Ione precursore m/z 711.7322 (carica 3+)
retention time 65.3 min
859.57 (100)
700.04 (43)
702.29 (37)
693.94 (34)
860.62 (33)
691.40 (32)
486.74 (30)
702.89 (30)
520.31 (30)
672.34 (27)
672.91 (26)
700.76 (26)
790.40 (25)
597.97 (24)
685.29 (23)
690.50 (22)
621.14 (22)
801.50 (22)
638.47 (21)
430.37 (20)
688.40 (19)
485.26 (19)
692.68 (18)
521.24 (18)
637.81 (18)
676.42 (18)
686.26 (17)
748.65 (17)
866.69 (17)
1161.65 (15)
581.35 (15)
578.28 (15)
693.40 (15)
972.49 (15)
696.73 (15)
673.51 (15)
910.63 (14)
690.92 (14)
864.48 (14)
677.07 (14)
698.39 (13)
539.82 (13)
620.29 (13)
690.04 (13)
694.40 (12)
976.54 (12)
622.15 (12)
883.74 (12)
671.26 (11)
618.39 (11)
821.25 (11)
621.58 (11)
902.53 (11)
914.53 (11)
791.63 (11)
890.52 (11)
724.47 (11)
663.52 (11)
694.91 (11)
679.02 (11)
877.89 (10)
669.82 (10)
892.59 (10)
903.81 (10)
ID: LATEYLVSQGVLPQTVLSSK (prob. 0.90)
Modifications: none
Formula: C96H161N23O31
Error: +0.9 ppm
Backbone bonds with an ion: 5 of 19
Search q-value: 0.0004
Observed mass: 2132.175 Da
Stretches of unproven order: L1-Y5, S8-V11, P13-K20
Marked peaks: 578.28 -> b5; 581.35 -> b11++; 637.81 -> b12++; 672.34 -> y13++; 691.40 -> b6; 790.40 -> b7; 859.57 -> y8; 860.62 -> y8 isotope; 972.49 -> y9; 1161.65 -> b11

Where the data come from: Material from Arabidopsis thaliana was analysed. Conditions of this sample: strain: Col-0; material: seedlings; time: 12 days growth; extract: Strep-Tactin affinity purification of TST-AGO1 complexes. Digestion was done with trypsin. Fragmentation by CID; spectra measured on Orbitrap Fusion. Low-resolution MS/MS; allow 0.5 m/z on fragment masses.